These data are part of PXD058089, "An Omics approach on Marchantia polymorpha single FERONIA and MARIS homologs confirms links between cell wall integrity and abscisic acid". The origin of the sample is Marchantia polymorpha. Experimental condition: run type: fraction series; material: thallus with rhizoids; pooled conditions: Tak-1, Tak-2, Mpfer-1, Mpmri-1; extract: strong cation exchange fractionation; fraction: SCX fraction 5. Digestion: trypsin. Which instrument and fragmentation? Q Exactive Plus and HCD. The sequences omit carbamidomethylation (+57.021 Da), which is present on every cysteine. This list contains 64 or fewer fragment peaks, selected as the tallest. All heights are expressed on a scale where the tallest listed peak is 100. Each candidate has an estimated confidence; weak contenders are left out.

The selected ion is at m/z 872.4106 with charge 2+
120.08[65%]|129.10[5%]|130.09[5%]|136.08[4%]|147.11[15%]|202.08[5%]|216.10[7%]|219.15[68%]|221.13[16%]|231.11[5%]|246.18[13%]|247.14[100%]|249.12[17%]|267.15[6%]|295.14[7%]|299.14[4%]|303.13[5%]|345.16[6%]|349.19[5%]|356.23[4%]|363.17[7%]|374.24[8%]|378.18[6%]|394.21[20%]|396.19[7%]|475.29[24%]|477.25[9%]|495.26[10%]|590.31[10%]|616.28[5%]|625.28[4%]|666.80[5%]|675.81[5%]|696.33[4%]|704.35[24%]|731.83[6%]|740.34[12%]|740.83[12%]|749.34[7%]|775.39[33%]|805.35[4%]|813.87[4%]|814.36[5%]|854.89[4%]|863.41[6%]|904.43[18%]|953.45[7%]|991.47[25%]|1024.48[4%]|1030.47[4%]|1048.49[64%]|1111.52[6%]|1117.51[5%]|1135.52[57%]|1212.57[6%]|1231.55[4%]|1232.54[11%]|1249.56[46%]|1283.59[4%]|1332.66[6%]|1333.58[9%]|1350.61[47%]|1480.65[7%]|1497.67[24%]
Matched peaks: 147.11 y1; 246.18 y2; 374.24 y3; 475.29 y4; 590.31 y5; 704.35 y6; 775.39 y7; 904.43 y8; 991.47 y9; 1048.49 y10; 1135.52 y11; 1249.56 y12; 625.28 y12++; 1350.61 y13; 675.81 y13++; 1497.67 y14; 749.34 y14++; 247.14 b2; 394.21 b3; 495.26 b4; 696.33 b6; 129.10 y1-H2O; 130.09 y1-NH3; 356.23 y3-H2O; 1030.47 y10-H2O; 1117.51 y11-H2O; 1231.55 y12-H2O; 1232.54 y12-NH3; 616.28 y12-H2O++; 1333.58 y13-NH3; 666.80 y13-H2O++; 740.34 y14-H2O++; 740.83 y14-NH3++; 813.87 y15-H2O++; 814.36 y15-NH3++; 477.25 b4-H2O; 219.15 a2; 863.41 parent-H2O++; 202.08 internal-NS; 216.10 internal-TN; 221.13 internal-FT-CO; 231.11 internal-FT-H2O; 249.12 internal-FT; 267.15 internal-FF-CO; 295.14 internal-FF; 303.13 internal-TNS; 345.16 internal-FTN-H2O; 363.17 internal-FTN; 378.18 internal-FFT-H2O; 396.19 internal-FFT; 120.08 imm F
Likeliest peptide: VFFTNSGSEANDTQVK, confident
Modifications: none; Chemical formula: C75H114N20O28; Theoretical neutral mass: 1742.8111 Da; Explained intensity: 93%; Cleavages seen: 14 of 15; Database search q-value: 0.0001